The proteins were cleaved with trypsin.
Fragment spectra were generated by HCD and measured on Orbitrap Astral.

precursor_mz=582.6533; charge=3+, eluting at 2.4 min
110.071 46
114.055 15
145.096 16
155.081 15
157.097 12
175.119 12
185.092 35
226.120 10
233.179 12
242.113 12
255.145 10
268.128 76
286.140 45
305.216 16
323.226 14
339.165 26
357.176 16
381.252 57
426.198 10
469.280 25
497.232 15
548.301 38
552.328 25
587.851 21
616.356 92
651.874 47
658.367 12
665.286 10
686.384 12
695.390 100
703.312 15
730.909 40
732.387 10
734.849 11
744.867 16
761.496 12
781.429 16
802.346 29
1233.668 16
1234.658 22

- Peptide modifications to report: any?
  Yes, the peptide has acetylation on the N-terminus and a TMTpro tag on K14.

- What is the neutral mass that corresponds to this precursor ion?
  1744.938 Da, i.e. (m/z − 1.00728) × 3.

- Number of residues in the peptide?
  16 residues in total.

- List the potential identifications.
  [Acetyl]-AATASAGAGGIDGK[TMTpro]PR
Match probability: 0.99

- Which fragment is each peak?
  114.055 (b1), 157.097 (a2), 175.119 (y1), 185.092 (b2), 255.145 (y2-NH3), 268.128 (b3-H2O), 286.140 (b3), 305.216 (intact tag), 339.165 (b4-H2O), 357.176 (b4), 381.252 (y4++), 426.198 (b5-H2O), 497.232 (b6-H2O), 552.328 (y8++), 587.851 (y9++), 616.356 (y10++), 651.874 (y11++), 686.384 (y12-H2O++), 695.390 (y12++), 730.909 (y13++), 761.496 (y4), 781.429 (y14++)